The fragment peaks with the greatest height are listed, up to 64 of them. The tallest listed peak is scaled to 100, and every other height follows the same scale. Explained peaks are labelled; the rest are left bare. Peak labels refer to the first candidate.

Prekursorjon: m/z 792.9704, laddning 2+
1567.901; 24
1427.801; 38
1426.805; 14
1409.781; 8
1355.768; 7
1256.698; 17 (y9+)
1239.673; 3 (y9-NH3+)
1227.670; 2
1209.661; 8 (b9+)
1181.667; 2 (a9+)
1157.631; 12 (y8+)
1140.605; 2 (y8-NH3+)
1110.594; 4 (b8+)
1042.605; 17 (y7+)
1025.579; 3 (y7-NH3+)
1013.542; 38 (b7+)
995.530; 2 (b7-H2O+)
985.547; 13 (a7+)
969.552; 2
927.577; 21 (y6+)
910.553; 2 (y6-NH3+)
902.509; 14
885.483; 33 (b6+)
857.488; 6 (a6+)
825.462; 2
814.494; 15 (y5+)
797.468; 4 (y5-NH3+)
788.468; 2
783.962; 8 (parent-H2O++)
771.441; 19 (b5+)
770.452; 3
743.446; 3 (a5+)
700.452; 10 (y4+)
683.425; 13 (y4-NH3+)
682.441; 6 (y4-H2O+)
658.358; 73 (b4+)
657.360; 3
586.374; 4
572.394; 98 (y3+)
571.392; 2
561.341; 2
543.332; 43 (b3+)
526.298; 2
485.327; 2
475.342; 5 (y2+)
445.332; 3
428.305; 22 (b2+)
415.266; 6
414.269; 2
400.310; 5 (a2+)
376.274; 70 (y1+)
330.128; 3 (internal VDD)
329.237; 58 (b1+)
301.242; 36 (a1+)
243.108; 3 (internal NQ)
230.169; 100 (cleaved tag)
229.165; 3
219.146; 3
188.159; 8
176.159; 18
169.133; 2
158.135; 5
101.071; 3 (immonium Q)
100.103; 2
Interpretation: (tmt)-VVDDLNQPVK(tmt)
Estimated confidence: near certain
Could also be: none
Modified residues: a TMT 6/10/11-plex tag on the N-terminus and a TMT 6/10/11-plex tag on K10; Formula: C65[13C]8H123N15[15N]2O21; Calculated monoisotopic mass: 1583.9289 Da; Error: -1.6 ppm; Bond coverage: 9 of 9; From protein: Calponin-homology (CH) domain-containing protein (NEMVEDRAFT_v1g239614, A7RNL3); Organism: Nematostella vectensis; Precursor neutral mass: 1583.926 Da; Residues whose order the peaks leave open: none

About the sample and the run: The sample was obtained from Nematostella vectensis. Sample details: material: decellularized mesoglea (extracellular matrix). Protein digestion was performed with trypsin. Measurements were performed with Q Exactive as the instrument.